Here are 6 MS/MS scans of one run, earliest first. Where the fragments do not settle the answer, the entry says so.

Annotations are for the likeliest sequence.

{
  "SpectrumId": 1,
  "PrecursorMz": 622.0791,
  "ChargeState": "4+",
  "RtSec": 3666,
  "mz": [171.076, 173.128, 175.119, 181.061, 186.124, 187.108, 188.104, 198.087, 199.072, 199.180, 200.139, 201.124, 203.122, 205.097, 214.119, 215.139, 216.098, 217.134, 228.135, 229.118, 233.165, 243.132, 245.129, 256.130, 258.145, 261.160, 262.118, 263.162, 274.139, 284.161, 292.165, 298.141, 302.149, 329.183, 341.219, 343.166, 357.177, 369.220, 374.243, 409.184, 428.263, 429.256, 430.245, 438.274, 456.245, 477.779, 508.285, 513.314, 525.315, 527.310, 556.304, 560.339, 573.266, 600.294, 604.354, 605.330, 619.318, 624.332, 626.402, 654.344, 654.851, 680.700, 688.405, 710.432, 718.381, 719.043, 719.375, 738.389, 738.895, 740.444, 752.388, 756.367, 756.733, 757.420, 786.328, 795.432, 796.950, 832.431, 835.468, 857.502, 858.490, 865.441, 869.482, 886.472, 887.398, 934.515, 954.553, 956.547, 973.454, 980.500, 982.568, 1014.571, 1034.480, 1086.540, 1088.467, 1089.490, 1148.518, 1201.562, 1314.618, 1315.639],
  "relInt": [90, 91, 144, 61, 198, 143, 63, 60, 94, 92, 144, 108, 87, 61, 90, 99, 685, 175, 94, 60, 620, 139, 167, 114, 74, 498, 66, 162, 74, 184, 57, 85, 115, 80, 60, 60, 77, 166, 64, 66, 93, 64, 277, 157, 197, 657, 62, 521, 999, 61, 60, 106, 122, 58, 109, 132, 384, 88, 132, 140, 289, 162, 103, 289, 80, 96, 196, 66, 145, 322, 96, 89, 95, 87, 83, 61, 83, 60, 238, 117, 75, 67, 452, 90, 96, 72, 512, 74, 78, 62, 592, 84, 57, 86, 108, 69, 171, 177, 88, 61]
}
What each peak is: 525.315 is y5 | 216.098 is b2 | 477.779 is y9++ | 954.553 is y9 | 710.432 is y7 | 430.245 is int. PFGK | 719.375 is y20+++ iso1 | 263.162 is y5++ | 680.700 is y19+++ | 175.119 is y1 | 857.502 is y8 | 302.149 is int. PFG | 719.043 is y20+++ | 756.733 is y21+++ | 199.072 is b2-NH3 | 428.263 is y4 | 756.367 is b14-H2O++ | 796.950 is y15++ | 329.183 is b3 | 429.256 is y8++ | 188.104 is a2 | 508.285 is y5-NH3 | 198.087 is b2-H2O
Top hit: TNLDGENFHAFLGIPFGKPPVGR as its M+2 isotope
Certainty: 90%
Could also be: none in contention
Chemical formula: C115H171N31O31 | Share of listed intensity explained: 33% | Bond coverage: 10 of 22 | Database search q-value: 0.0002

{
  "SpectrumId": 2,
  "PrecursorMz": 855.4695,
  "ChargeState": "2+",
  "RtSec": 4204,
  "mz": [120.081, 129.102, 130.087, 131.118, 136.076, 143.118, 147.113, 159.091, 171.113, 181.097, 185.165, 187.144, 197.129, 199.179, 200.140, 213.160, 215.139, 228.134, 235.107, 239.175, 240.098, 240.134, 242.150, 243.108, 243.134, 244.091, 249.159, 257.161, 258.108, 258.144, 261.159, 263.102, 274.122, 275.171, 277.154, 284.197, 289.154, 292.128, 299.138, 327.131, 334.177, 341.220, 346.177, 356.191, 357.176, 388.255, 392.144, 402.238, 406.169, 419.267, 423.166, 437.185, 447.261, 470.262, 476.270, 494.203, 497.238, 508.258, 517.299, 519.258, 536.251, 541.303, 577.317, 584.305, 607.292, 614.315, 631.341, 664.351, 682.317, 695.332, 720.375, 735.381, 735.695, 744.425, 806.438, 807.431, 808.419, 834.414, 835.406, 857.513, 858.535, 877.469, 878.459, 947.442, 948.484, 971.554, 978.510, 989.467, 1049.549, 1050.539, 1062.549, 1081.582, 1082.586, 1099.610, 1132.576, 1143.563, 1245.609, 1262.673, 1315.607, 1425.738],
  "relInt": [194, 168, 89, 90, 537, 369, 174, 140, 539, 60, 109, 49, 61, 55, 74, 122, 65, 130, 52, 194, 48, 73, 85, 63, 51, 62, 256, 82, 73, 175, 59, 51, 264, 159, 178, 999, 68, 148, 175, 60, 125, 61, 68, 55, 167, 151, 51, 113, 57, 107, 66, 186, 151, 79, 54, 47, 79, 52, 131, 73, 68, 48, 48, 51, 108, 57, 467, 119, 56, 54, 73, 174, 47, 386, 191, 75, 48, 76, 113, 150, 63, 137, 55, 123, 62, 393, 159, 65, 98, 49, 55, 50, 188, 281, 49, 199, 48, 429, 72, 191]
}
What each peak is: 284.197 is b3 | 171.113 is b2 | 136.076 is imm(Y) | 631.341 is y5 | 1262.673 is y10 | 971.554 is y8 | 744.425 is y6 | 143.118 is a2 | 1099.610 is y9 | 249.159 is int. LY-CO | 1425.738 is y11 | 1082.586 is y9-NH3 | 277.154 is int. LY | 258.144 is y2-NH3 | 299.138 is int. YY-CO | 147.113 is y1 | 129.102 is y1-H2O | 357.176 is int. INE | 275.171 is y2 | 388.255 is y3 | 447.261 is b4 | 857.513 is y7 | 292.128 is int. YQ | 517.299 is y4 | 228.134 is int. NL | 835.406 is b7-NH3 | 419.267 is a4 | 130.087 is y1-NH3 | 242.150 is int. LQ | 257.161 is y2-H2O | 470.262 is int. LINE | 834.414 is b7-H2O | 200.140 is int. NL-CO | 720.375 is b6-H2O | 519.258 is int. YQNL | 215.139 is int. EL-CO | 243.108 is int. QN | 244.091 is int. NE | 948.484 is b8-NH3 | 341.220 is int. NLI | 327.131 is int. YY | 614.315 is y5-NH3 | 406.169 is int. YQN | 356.191 is int. QNL | 243.134 is int. EL | 541.303 is y9-H2O++
Top hit: GILYYQNLINELQK as its M+1 isotope
Certainty: 99%
Could also be: none in contention
Chemical formula: C79H125N19O23 | Share of listed intensity explained: 64% | Bond coverage: 12 of 13 | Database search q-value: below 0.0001

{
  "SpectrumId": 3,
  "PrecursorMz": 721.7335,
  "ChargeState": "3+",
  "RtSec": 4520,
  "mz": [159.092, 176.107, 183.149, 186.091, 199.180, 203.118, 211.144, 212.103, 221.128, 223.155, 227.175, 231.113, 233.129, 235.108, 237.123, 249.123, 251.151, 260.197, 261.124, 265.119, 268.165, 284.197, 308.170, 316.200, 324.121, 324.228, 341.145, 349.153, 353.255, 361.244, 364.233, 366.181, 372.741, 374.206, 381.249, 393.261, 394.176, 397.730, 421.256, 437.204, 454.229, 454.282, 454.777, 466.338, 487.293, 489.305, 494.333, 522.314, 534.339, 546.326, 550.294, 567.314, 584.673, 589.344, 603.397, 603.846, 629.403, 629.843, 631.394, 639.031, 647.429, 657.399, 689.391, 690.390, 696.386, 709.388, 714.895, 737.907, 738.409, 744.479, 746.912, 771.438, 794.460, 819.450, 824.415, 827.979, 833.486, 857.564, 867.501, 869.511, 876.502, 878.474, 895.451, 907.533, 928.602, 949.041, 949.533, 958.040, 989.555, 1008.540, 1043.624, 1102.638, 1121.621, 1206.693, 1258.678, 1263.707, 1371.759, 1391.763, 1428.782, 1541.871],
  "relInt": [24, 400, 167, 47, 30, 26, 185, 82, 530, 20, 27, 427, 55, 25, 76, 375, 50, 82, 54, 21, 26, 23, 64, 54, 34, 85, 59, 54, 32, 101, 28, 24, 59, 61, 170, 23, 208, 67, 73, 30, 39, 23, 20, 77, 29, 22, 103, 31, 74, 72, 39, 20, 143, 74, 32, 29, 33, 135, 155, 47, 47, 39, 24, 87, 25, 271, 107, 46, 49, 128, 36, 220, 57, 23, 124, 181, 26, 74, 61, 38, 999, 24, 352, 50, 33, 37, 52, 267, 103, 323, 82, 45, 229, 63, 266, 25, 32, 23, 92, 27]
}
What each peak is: none made
Top hit: none found

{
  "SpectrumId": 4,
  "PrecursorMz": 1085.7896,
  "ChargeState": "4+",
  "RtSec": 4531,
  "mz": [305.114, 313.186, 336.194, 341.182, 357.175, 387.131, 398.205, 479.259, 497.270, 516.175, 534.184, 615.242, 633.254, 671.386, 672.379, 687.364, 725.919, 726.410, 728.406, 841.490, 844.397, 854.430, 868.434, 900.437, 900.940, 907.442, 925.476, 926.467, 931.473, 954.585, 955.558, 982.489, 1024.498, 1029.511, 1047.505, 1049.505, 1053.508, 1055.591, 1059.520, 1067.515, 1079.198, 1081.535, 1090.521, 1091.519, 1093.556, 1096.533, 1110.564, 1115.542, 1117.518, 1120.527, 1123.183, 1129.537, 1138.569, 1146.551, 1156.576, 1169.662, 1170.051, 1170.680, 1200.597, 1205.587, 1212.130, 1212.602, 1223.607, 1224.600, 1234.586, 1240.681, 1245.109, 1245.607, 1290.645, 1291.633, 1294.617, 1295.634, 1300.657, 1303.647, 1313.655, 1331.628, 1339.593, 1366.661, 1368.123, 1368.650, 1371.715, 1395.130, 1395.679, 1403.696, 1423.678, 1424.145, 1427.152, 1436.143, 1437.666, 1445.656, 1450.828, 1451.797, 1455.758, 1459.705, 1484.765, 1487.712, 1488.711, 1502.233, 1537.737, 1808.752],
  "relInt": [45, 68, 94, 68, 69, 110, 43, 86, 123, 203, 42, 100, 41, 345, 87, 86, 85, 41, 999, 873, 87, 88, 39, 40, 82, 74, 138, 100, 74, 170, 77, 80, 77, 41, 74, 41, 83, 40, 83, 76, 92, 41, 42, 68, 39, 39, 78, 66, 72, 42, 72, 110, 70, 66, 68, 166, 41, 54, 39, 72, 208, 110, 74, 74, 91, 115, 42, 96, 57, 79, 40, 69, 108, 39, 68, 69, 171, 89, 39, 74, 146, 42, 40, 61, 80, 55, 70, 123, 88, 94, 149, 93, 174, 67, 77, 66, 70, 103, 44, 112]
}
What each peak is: 728.406 is y7 | 841.490 is y8 | 671.386 is y6 | 516.175 is b4-H2O | 954.585 is y9 | 1169.662 is y11 | 1450.828 is y14 | 497.270 is int. PLANT | 1436.143 is b25-H2O++ | 1240.681 is y12 | 387.131 is b3-H2O | 615.242 is b5-H2O | 336.194 is y6++ | 725.919 is y14++ | 1223.607 is b33+++ | 357.175 is int. QEV | 534.184 is b4 | 633.254 is b5
Top hit: EM[+15.9949]QEVESNLQEVVFDHLHSTAYQGTPLANTILGPTANIR as its M+1 isotope
Certainty: 50%
Could also be: EM[+15.9949]QEVESN[+0.9840]LQEVVFDHLHSTAYQGTPLANTILGPTANIR (prob. 10%)
A deamidated peptide is hard to tell from a heavier isotope of the unmodified one.

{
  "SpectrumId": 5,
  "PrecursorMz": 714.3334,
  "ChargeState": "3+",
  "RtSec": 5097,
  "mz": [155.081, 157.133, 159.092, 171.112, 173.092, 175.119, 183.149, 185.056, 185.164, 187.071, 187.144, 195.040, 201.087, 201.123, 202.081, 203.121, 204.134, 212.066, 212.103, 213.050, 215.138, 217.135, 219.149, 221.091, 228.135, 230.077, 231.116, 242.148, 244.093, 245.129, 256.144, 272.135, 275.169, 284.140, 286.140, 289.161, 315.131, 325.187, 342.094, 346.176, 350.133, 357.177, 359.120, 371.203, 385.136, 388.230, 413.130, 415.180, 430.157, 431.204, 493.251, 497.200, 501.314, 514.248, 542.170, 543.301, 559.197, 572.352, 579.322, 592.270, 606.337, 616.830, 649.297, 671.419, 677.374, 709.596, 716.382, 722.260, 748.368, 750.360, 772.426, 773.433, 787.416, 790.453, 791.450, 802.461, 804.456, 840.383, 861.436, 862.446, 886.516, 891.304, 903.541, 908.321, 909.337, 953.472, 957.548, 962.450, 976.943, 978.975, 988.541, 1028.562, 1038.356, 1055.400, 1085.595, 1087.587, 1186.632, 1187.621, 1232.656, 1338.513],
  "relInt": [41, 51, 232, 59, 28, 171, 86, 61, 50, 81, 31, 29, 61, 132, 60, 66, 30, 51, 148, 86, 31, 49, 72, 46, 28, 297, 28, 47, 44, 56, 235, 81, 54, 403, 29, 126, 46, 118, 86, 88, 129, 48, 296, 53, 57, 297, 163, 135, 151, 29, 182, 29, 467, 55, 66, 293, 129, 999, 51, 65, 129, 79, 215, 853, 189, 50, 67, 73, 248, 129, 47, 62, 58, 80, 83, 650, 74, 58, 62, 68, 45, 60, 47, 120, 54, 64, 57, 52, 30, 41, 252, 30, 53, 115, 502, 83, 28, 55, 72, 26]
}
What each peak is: 572.352 is y5 | 671.419 is y6 | 802.461 is y7 | 1085.595 is y9 | 501.314 is y4 | 284.140 is int. PW | 230.077 is b2 | 388.230 is y3 | 359.120 is b3 | 543.301 is y9++ | 988.541 is y8 | 256.144 is int. PW-CO | 159.092 is imm(W) | 175.119 is y1 | 413.130 is b4-NH3 | 430.157 is b4 | 415.180 is int. PWM | 350.133 is int. EYG | 559.197 is b5 | 289.161 is y2 | 908.321 is b8 | 1055.400 is b9 | 342.094 is b3-NH3 | 213.050 is b2-NH3 | 187.071 is int. GE | 272.135 is y2-NH3 | 616.830 is y10++ | 722.260 is b6 | 1232.656 is y10 | 203.121 is int. MV-CO | 542.170 is b5-NH3 | 201.087 is int. EA | 891.304 is b8-NH3 | 202.081 is a2 | 171.112 is int. VA | 245.129 is int. FP | 514.248 is int. PWMV | 371.203 is y3-NH3 | 1038.356 is b9-NH3 | 212.066 is b2-H2O | 217.135 is int. FP-CO | 221.091 is int. YG | 315.131 is int. NEA | 244.093 is int. NE | 431.204 is int. FPW | 497.200 is int. YGEF | 173.092 is int. EA-CO | 231.116 is int. MV | 1338.513 is b11
Top hit: DNEAEYGEFPWMVAIVNR as its M+1 isotope
Certainty: 99%
Could also be: none in contention
Chemical formula: C96H138N24O30S | Share of listed intensity explained: 70% | Bond coverage: 15 of 17 | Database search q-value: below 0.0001

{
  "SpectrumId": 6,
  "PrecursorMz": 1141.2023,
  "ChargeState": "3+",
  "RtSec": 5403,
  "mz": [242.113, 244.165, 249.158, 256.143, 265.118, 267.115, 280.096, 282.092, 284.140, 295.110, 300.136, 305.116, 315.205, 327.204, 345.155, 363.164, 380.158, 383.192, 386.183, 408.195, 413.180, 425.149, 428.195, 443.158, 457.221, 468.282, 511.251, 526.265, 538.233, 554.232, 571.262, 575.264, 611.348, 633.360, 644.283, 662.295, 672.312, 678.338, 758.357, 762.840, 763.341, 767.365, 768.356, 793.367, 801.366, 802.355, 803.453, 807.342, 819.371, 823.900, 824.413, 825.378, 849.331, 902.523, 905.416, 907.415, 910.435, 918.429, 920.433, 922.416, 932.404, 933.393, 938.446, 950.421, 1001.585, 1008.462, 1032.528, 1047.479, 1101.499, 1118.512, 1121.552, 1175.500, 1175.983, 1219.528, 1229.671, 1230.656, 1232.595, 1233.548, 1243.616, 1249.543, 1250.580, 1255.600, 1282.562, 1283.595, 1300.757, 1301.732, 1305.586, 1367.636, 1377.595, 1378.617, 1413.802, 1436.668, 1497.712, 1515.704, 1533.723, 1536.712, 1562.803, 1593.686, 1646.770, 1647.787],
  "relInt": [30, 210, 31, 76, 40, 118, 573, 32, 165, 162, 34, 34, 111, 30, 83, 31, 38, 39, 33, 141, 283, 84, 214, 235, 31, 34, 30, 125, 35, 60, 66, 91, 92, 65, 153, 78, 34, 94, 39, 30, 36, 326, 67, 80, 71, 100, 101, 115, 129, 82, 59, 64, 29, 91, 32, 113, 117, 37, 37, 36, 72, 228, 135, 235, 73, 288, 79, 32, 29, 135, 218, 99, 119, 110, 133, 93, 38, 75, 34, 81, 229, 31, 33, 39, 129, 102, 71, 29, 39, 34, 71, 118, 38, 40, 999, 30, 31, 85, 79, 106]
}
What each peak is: 1533.723 is y13 | 767.365 is y13++ | 1008.462 is y9 | 413.180 is int. PWE | 950.421 is b8 | 1250.580 is y11 | 933.393 is b8-NH3 | 1121.552 is y10 | 428.195 is int. PAMQ | 244.165 is y2 | 284.140 is int. PW | 1118.512 is b10 | 819.371 is b7 | 526.265 is int. LPWE | 1436.668 is y12 | 907.415 is y8 | 315.205 is y3 | 802.355 is b7-NH3 | 678.338 is y6 | 575.264 is int. PAMQF | 1593.686 is b14-H2O | 345.155 is int. NTF-H2O | 823.900 is y14++ | 1249.543 is b11 | 793.367 is y7 | 662.295 is int. PAMQFS | 256.143 is int. PW-CO | 1233.548 is y11-NH3 | 932.404 is b8-H2O | 801.366 is b7-H2O | 571.262 is b5 | 554.232 is b5-NH3 | 1515.704 is y13-H2O | 758.357 is y13-H2O++ | 1377.595 is b12 | 1232.595 is y11-H2O | 300.136 is int. MPA | 672.312 is b6 | 386.183 is b3 | 1047.479 is b9 | 457.221 is b4 | 363.164 is int. NTF | 511.251 is int. FSYL | 1101.499 is b10-NH3
Top hit: WAQANTFMPAMQFSYLPWEITNDTFDAPK as its M+1 isotope
Certainty: 99%
Could also be: none in contention
Chemical formula: C159H222N36O45S2 | Share of listed intensity explained: 56% | Bond coverage: 21 of 28 | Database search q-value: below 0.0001

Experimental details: The sample was taken from Psylliodes chrysocephalus. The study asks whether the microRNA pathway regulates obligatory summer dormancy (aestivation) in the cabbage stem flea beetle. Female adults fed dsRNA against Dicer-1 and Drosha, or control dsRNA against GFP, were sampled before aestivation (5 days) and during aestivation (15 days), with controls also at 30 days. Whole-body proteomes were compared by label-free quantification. Proteolytic enzyme: trypsin. Run on Q Exactive, fragmented with HCD.